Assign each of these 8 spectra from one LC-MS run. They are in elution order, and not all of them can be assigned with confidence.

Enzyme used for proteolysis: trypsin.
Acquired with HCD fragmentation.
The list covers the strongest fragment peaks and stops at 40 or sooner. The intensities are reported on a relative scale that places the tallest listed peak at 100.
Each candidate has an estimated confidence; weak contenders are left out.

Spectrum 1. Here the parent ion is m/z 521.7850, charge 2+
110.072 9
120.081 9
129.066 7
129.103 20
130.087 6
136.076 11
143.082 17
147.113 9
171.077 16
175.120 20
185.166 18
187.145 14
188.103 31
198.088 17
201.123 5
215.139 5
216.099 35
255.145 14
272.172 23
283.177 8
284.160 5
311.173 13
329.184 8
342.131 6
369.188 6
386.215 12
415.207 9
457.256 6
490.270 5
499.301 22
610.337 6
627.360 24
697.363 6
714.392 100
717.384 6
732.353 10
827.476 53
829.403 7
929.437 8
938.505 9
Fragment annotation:
y6: 714.392
y7: 827.476
b2: 216.099
a2: 188.103
y5: 627.360
y2: 272.172
y4: 499.301
y1: 175.120
b2-H2O: 198.088
int TL-CO: 187.145
y2-NH3: 255.145
b3-H2O: 311.173
y3: 386.215
b3: 329.184
y3-NH3: 369.188
y6-NH3: 697.363
y5-NH3: 610.337
int TL: 215.139
int LS: 201.123
Best match: NTLSQLNPR
Match confidence: near certain
Modified residues: none | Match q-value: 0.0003

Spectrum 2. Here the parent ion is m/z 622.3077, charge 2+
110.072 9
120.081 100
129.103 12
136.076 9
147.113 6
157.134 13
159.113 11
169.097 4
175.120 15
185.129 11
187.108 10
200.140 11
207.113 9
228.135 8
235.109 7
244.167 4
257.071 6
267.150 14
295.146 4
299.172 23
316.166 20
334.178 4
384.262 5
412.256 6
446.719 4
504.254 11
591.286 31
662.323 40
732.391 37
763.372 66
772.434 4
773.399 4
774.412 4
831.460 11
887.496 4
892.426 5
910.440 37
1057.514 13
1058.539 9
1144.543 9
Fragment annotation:
imm(F): 120.081
y8: 763.372
y7: 662.323
y9: 910.440
y6: 591.286
b3-H2O: 316.166
y1: 175.120
int FF-CO: 267.150
y10: 1057.514
y5: 504.254
a2: 159.113
b2: 187.108
int SF-CO: 207.113
y11: 1144.543
int SF: 235.109
y9-H2O: 892.426
b2-H2O: 169.097
y9-H2O^2: 446.719
int FF: 295.146
b3: 334.178
Best match: VSFFTASGNASR
Match confidence: near certain
Modified residues: none | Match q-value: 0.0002

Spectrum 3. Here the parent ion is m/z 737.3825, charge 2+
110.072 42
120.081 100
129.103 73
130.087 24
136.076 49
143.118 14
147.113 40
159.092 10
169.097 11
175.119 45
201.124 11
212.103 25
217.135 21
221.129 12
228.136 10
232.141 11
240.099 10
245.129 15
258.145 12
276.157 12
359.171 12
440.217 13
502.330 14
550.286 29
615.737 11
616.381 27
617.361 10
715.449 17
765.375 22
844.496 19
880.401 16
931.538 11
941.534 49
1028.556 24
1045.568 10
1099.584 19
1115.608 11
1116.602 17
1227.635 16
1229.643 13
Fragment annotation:
imm(F): 120.081
y1-H2O: 129.103
y9: 941.534
y1: 147.113
y1-NH3: 130.087
y10: 1028.556
a2: 217.135
b2: 245.129
y4: 502.330
int PGAVD: 440.217
y12: 1229.643
y2-H2O: 258.145
y2: 276.157
b3: 359.171
y11: 1115.608
int GAV: 228.136
y5: 617.361
Best match: FPNSSPGAVDLLEK
Match confidence: near certain
Modified residues: none | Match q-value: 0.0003

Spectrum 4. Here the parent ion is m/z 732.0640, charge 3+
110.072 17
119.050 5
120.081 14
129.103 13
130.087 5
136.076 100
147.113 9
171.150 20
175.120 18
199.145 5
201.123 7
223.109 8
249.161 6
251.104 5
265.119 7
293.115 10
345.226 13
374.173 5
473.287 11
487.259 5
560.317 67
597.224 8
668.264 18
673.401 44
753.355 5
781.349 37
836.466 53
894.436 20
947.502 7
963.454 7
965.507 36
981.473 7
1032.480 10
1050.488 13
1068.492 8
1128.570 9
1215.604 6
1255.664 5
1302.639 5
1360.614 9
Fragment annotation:
a2: 171.150
imm(H): 110.072
y1-H2O: 129.103
y1: 147.113
y2-NH3: 201.123
b2: 199.145
y12: 1255.664
y1-NH3: 130.087
Best match: VVGDTSGPILGSHLSSLLENAK
Match confidence: toss-up

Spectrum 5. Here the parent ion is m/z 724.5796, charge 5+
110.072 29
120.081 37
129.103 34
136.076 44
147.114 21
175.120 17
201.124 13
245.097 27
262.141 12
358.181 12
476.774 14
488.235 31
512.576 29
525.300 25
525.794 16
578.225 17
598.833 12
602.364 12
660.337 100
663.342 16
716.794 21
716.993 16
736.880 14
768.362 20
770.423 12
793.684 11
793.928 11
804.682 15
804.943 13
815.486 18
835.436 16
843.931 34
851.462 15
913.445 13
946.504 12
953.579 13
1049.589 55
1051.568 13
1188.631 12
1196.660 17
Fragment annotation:
y10: 1049.589
imm(Y): 136.076
imm(F): 120.081
b16-H2O^2: 843.931
imm(H): 110.072
y10^2: 525.300
y8: 815.486
y11: 1196.660
y1: 175.120
y16^2: 851.462
y9^2: 476.774
y6: 602.364
y11^2: 598.833
int IPM(ox): 358.181
Best match: LGIPM(ox)IYGIDAVHGHNNVYGATIFPHNVGLGVTR
Match confidence: toss-up

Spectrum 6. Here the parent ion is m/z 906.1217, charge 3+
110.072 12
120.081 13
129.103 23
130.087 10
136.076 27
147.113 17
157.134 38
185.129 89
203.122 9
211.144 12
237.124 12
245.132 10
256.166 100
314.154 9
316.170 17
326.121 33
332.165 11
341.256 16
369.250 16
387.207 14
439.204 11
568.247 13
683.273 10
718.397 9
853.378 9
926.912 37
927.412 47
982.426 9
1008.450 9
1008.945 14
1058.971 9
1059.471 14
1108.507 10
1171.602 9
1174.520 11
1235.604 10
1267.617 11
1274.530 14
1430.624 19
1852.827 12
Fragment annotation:
imm(Y): 136.076
y1-H2O: 129.103
y1: 147.113
imm(F): 120.081
b11: 1267.617
y10: 1235.604
y1-NH3: 130.087
b6: 718.397
Best match: SRVDIFYNNSAITPDQLM(ox)NVFQK
Match confidence: toss-up

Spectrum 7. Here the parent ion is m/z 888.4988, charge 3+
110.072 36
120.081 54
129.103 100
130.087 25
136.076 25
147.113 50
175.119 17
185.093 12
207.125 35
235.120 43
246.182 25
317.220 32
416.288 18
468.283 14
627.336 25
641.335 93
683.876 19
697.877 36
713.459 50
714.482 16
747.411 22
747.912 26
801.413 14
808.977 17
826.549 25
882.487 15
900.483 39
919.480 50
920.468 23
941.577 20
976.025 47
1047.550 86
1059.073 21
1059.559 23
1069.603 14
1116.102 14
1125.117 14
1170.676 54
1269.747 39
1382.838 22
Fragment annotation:
y1-H2O: 129.103
b12^2: 641.335
b10: 1047.550
b3-H2O^2: 120.081
y11: 1170.676
y7: 713.459
b17^2: 919.480
y1: 147.113
b18^2: 976.025
int PH: 235.120
b9: 900.483
y12: 1269.747
b13^2: 697.877
imm(H): 110.072
int PH-CO: 207.125
y3: 317.220
b14^2 13C: 747.912
y8: 826.549
y2: 246.182
y1-NH3: 130.087
b20-NH3^2: 1059.559
y13: 1382.838
b14^2: 747.411
y9: 941.577
y4: 416.288
y15^2: 808.977
b21-NH3^2: 1116.102
int PSLVA: 468.283
b8: 801.413
int PS: 185.093
Best match: KAGQSIESVFPHLVTQDLPSLVAVK
Match confidence: near certain
Modified residues: none | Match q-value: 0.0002

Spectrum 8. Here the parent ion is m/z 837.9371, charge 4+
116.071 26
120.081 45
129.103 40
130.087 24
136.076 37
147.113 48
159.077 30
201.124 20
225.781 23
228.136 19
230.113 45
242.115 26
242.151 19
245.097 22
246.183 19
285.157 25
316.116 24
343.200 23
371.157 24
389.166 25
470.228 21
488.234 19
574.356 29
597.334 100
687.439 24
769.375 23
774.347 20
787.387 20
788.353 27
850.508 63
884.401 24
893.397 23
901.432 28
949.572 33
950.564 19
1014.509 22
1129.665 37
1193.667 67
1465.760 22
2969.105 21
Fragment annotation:
y10^2: 597.334
y10: 1193.667
y7: 850.508
y1: 147.113
int TQ: 230.113
y1-H2O: 129.103
y10-CH4SO: 1129.665
imm(Y): 136.076
y8: 949.572
b2: 159.077
y5: 574.356
b9: 901.432
b3-H2O: 242.115
b4: 389.166
int GLN: 285.157
y1-NH3: 130.087
y6: 687.439
b9-NH3: 884.401
int AED: 316.116
b4-H2O: 371.157
b8-H2O: 769.375
int TQL: 343.200
y13: 1465.760
b10: 1014.509
int PM(ox): 245.097
b5-H2O: 470.228
int VT: 201.124
b8: 787.387
int LN: 228.136
int QL: 242.151
b5: 488.234
y2: 246.183
Best match: SATEVEGLNIAEDVTQLIGNTPM(ox)VYLNTIVK
Match confidence: very likely
Modified residues: oxidation on M23 | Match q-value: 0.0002